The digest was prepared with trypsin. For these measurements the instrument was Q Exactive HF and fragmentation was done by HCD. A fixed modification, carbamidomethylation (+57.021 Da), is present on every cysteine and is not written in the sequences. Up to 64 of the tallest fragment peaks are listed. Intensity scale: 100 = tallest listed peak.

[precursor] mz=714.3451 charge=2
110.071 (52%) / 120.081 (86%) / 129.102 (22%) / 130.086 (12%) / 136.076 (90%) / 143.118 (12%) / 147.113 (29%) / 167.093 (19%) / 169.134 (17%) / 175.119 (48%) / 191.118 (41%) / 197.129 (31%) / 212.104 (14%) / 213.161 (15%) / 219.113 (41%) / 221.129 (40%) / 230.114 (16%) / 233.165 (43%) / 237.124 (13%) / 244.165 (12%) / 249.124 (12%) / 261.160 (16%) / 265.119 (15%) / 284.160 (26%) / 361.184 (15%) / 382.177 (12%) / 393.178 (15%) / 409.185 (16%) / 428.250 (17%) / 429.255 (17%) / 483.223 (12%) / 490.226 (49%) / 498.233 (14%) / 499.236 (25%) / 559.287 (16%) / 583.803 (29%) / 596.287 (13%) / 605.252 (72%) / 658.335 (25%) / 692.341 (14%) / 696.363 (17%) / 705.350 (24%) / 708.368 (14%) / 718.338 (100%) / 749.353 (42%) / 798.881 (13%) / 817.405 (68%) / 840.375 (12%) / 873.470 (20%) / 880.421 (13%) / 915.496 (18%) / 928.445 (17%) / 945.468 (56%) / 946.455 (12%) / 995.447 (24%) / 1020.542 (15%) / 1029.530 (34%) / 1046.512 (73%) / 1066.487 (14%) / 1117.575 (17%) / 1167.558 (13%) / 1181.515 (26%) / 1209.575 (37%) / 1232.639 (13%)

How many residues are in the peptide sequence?
Length: 12 residues.

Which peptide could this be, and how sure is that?
AFYTQVLN[Deamidated]EGER
Posterior probability: 99%
Lower-ranked matches: none

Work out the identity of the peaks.
175.119 is y1, 361.184 is y3, 490.226 is y4, 605.252 is y5, 718.338 is y6, 817.405 is y7, 945.468 is y8, 1046.512 is y9, 1209.575 is y10, 219.113 is b2, 382.177 is b3, 483.223 is b4, 928.445 is y8-NH3, 596.287 is y10-H2O²⁺, 692.341 is b6-H2O, 191.118 is a2, 212.104 is int(TQ-H2O), 213.161 is int(VL), 230.114 is int(TQ), 237.124 is int(YT-CO), 265.119 is int(YT), 393.178 is int(YTQ), 120.081 is imm(F), 136.076 is imm(Y)

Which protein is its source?
Catalase (cat, A0A8D3CVQ5), residues 476 to 487 (other genes whose proteins hold it: 2).

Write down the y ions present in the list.
y1, y3, y4, y5, y6, y7, y8, y9 and y10.